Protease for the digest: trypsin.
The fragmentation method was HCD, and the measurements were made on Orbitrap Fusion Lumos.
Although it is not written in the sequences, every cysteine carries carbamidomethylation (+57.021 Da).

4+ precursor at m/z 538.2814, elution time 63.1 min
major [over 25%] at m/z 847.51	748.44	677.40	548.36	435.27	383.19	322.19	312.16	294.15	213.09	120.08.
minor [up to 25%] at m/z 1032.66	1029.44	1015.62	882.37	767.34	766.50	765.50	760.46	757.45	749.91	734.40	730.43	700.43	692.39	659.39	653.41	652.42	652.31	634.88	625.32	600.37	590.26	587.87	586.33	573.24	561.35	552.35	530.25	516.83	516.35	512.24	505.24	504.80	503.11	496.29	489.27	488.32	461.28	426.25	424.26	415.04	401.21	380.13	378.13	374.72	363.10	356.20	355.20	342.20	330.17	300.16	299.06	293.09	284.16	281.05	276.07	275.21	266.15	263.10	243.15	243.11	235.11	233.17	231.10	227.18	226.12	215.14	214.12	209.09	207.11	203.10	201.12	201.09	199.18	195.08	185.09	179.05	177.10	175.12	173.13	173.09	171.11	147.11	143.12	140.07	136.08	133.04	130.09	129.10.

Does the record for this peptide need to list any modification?
No reportable modification.

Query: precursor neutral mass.
Result 2149.096 Da; calc: (m/z − 1.00728) × 4.

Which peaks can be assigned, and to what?
120.08,imm(F)
129.10,y1-18
130.09,y1-17
147.11,y1
226.12,b2-17
243.15,b2
275.21,y2
496.29,y8-17^2+
504.80,y8^2+
505.24,b4
516.35,y4
561.35,y9^2+
634.88,y10^2+
652.31,b5
653.41,y5
692.39,y11^2+
749.91,y12^2+
766.50,y6
767.34,b6
882.37,b7
1029.44,b8

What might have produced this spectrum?
- NKFDFDDFLNQIHQIKK, probability 99%

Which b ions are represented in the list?
b2, b4, b5, b6, b7 and b8.